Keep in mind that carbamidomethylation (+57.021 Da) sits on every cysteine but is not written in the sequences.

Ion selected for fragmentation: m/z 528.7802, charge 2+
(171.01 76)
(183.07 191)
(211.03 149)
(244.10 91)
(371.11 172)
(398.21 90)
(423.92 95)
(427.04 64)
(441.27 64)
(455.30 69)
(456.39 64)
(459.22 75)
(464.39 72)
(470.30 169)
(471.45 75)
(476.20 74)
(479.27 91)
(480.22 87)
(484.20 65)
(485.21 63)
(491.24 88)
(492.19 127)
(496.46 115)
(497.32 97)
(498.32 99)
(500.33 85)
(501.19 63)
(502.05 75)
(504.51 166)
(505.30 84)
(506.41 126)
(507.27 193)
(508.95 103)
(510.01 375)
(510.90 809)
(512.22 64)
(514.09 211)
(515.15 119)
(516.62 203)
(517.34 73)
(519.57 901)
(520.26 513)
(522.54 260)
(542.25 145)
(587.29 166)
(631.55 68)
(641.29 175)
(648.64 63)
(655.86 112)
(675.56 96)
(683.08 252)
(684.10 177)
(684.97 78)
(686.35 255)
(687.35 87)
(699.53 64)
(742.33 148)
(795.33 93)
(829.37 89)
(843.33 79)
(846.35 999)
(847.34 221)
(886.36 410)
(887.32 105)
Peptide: PICVQNTPK, almost certain
PTMs: only the fixed ones | Molecular formula: C45H77N13O14S | Calculated mass: 1055.5434 Da | Error: +2.3 ppm | Matched intensity: 36% | Backbone bonds with an ion: 5 of 8 | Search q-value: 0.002 | Precursor neutral mass: 1055.546 Da | Specificity: one end was not made by the enzyme | Residues the ladder does not order: P1-I2, N6-T7, P8-K9
Assigned peaks:
- 244.10: y2
- 459.22: y4
- 587.29: y5
- 686.35: y6
- 846.35: y7
- 423.92: y7++
- 211.03: b2
- 371.11: b3
- 470.30: b4
- 441.27: y4-H2O
- 829.37: y7-NH3
- 795.33: b7-H2O
- 183.07: a2
- 519.57: prec-H2O++
- 687.35: y6 isotope
- 847.34: y7 isotope

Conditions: The sample: run type: standard; material: synthetic tryptic peptide pool. Instrument: Orbitrap Fusion ETD; fragmentation: CID. Low-resolution MS/MS; allow 0.5 m/z on fragment masses. The sample consists of synthetic peptides.